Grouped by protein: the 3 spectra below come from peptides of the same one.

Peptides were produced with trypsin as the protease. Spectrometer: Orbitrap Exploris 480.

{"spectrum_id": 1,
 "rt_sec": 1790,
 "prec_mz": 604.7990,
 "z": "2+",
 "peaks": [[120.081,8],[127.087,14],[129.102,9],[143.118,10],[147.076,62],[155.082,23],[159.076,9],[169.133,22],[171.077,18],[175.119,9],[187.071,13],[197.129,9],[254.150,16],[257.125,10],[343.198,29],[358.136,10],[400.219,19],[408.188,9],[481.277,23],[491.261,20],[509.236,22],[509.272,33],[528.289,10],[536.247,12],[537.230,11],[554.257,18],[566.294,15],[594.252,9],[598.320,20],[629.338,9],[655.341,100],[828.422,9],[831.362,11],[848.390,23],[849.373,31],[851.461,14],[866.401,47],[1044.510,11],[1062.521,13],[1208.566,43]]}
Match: GENGPVGPTGPVGA, 99%
Peak identities: 127.087 [int. GP-CO], 147.076 [y2], 155.082 [int. GP], 159.076 [a2], 169.133 [int. PV-CO], 187.071 [b2], 197.129 [int. PV], 254.150 [int. GPV], 343.198 [y4], 358.136 [b4], 400.219 [y5], 509.272 [int. PVGPTG], 536.247 [b6-H2O], 537.230 [b6-NH3], 554.257 [b6], 594.252 [b7-NH3], 598.320 [y7], 655.341 [y8], 848.390 [b10-H2O], 849.373 [b10-NH3], 851.461 [y10], 866.401 [b10], 1044.510 [b12-H2O], 1062.521 [b12]

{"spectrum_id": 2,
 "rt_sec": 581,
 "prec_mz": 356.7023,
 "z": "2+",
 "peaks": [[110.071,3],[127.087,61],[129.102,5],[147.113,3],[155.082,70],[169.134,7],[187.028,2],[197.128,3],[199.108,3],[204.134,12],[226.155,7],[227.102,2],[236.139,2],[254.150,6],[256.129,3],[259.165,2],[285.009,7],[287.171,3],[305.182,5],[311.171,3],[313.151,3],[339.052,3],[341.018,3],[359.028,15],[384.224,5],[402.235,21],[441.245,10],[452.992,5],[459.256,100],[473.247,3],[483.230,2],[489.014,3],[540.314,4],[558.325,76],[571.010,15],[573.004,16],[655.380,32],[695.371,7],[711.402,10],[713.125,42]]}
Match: GPVGPTGK, 99%
Peak identities: 127.087 [a2], 129.102 [y1-H2O], 147.113 [y1], 155.082 [b2], 169.134 [int. PV-CO], 197.128 [int. PV], 199.108 [int. PT], 204.134 [y2], 226.155 [a3], 236.139 [b3-H2O], 254.150 [b3], 256.129 [int. GPT], 287.171 [y3-H2O], 305.182 [y3], 311.171 [b4], 313.151 [int. GPTG], 384.224 [y4-H2O], 402.235 [y4], 441.245 [y5-H2O], 459.256 [y5], 540.314 [y6-H2O], 558.325 [y6], 655.380 [y7]

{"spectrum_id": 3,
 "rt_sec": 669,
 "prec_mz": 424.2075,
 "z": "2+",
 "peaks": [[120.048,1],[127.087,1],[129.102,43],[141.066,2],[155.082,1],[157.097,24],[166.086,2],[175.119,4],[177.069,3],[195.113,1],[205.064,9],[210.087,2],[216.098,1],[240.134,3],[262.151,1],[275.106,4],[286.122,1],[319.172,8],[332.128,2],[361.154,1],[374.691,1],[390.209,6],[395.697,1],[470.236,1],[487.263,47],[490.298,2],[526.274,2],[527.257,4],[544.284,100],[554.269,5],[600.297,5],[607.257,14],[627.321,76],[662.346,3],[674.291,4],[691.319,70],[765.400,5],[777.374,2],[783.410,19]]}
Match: GVM(ox)GPAGSR, 99%
Peak identities: 127.087 [int. GP-CO], 129.102 [a2], 155.082 [int. GP], 157.097 [b2], 175.119 [y1], 177.069 [int. M(ox)G-CO], 205.064 [int. M(ox)G], 216.098 [int. AGS], 240.134 [b3-CH4SO], 262.151 [y2], 286.122 [b3-H2O], 319.172 [y3], 361.154 [b4], 390.209 [y4], 395.697 [y8²⁺], 470.236 [y5-NH3], 487.263 [y5], 526.274 [y6-H2O], 527.257 [y6-NH3], 544.284 [y6], 627.321 [y7-CH4SO], 674.291 [y7-NH3], 691.319 [y7]

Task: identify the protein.
Collagen type I alpha 2 chain (COL1A2, A0A8C6E6G6, Moschus moschiferus).

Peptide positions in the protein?
GVMGPAGSR (413-421), GENGPVGPTGPVGA (746-759), GPVGPTGK (965-972).

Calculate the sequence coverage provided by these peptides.
31 of 1364 residues; coverage 2%.